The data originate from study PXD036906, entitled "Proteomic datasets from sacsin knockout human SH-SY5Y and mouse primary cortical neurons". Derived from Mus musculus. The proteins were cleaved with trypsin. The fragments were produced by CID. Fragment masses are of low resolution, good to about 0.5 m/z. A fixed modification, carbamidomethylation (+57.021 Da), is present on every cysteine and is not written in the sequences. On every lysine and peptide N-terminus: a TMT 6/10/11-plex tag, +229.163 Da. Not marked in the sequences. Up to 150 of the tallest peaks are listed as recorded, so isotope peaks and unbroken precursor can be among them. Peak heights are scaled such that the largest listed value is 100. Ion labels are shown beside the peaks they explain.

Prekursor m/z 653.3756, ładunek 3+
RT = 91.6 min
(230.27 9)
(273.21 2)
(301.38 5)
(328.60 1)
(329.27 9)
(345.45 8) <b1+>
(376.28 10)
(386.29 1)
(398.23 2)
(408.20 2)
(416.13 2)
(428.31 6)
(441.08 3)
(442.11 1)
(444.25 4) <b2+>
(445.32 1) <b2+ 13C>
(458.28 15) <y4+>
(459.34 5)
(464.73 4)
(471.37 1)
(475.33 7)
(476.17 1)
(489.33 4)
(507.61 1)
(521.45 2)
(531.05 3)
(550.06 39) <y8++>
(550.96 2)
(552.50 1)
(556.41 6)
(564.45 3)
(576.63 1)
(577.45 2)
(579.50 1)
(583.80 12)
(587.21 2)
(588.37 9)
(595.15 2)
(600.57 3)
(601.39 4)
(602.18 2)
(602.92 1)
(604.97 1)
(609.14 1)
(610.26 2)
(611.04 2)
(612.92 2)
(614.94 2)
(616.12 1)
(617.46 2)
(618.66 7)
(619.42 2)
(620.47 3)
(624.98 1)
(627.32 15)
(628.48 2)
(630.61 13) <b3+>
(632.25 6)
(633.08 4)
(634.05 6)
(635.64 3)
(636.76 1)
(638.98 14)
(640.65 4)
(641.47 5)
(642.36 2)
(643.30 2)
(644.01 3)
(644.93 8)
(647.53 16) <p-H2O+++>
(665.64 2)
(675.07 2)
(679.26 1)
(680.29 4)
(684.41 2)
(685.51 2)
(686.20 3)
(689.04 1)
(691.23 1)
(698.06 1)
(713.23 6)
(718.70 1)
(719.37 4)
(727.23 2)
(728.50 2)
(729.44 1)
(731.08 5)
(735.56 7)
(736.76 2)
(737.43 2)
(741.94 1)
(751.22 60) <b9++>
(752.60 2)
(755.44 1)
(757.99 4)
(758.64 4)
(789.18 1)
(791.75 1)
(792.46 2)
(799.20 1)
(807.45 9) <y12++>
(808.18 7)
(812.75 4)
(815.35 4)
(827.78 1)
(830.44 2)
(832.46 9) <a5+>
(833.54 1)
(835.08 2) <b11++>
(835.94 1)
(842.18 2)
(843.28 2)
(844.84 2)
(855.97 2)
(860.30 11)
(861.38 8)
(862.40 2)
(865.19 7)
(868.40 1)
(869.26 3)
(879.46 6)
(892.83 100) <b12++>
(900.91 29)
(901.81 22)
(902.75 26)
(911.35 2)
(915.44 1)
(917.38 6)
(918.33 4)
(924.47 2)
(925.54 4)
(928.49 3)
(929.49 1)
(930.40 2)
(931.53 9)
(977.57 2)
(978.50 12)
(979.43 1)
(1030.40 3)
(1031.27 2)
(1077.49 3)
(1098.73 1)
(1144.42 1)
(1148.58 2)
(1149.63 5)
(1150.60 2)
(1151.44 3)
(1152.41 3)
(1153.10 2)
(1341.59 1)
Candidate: DVWTEGILKPADR
ID confidence: almost certain
Next best: none close
Formula: C83[13C]8H146N20[15N]2O25 | Theoretical neutral mass: 1957.1039 Da | Precursor error: +0.6 ppm | Share of listed intensity explained: 35% | Bonds covered: 7 of 12 | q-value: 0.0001 | Source protein: 480-kDa ankyrinG (Ank3, W6PPR4) | Protein positions: 3416-3428 | Taxon: Mus musculus | Residues the ladder does not order: T4-E5, G6-K9, P10-A11